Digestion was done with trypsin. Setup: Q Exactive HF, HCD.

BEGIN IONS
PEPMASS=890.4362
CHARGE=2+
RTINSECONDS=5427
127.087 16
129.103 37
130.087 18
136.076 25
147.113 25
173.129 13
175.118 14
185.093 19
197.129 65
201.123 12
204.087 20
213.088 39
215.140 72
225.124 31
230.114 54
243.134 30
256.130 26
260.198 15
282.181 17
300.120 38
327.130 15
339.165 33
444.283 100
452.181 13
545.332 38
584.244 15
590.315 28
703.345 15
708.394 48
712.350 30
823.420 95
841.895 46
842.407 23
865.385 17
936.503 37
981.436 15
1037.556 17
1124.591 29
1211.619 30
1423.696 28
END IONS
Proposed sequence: EINPDSSTIN[Deamidated]YTPSLK
Estimated confidence: near certain, 99%
Elemental formula: C77H122N18O30; Monoisotopic mass: 1778.8574 Da; Precursor error: +0.2 ppm; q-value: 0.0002; Order taken from the database: E1-I2, P4-D5, P13-S14
Marked peaks: y1 (147.11); y2 (260.20); y4 (444.28); y5 (545.33); y6 (708.39); y7 (823.42); y8 (936.50); y9 (1037.56); y10 (1124.59); y11 (1211.62); y13 (1423.70); y13++ (712.35); b2 (243.13); y1-H2O (129.10); y1-NH3 (130.09); y13-H2O++ (703.35); b2-H2O (225.12); b3-H2O (339.17); a2 (215.14); internal-SL-CO (173.13); internal-PS (185.09); internal-SL (201.12); internal-PD (213.09); internal-PDS (300.12); internal-NPD (327.13); imm Y (136.08)